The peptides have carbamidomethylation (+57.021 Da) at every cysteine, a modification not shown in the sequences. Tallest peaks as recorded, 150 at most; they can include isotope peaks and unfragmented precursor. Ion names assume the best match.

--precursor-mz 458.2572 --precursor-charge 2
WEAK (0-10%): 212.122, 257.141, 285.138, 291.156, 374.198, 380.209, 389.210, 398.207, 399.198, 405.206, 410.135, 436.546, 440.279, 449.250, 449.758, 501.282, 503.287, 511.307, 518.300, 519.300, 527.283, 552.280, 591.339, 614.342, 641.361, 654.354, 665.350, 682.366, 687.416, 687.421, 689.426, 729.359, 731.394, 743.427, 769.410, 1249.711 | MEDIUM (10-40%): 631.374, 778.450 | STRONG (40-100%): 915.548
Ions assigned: a2 (257.14), b2 (285.14), b3-H2O (380.21), y4 (405.21), precursor-H2O^2 (449.25), b4 (511.31), y5 (518.30), y6-NH3 (614.34), y6 (631.37), b6-NH3 (665.35), b6 (682.37), b7 (769.41), y7 (778.45)
Proposed sequence: HFLLNGSK (prob. 0.99)
Chemical formula: C42H66N12O11 | Precursor mass error: +2.7 ppm | Explained intensity: 34% | Backbone bonds with an ion: 6 of 7 | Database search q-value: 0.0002 | Protein: Complex I assembly factor ACAD9, mitochondrial (acad9.S, Q6DDF2) | Species: Xenopus laevis | Neutral mass: 914.500 Da | Residues whose order the peaks leave open: N5-G6

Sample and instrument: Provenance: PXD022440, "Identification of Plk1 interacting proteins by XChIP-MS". Biological source: Xenopus laevis. The study asks which chromatin-bound and nuclear proteins interact with Polo-like kinase 1 during unperturbed DNA replication in Xenopus egg extracts. Sperm nuclei replicated in extract for 15 or 60 minutes were cross-linked, their chromatin was sheared, and it was immunoprecipitated with anti-Plk1 or pre-immune control serum before shotgun proteomics. Recorded for this sample: material: chromatin immunoprecipitate from sperm nuclei replicated in egg extract; extract: formaldehyde cross-linked chromatin immunoprecipitation, in-gel tryptic digest. Proteins were cut into peptides with trypsin. The data come from TripleTOF 4600.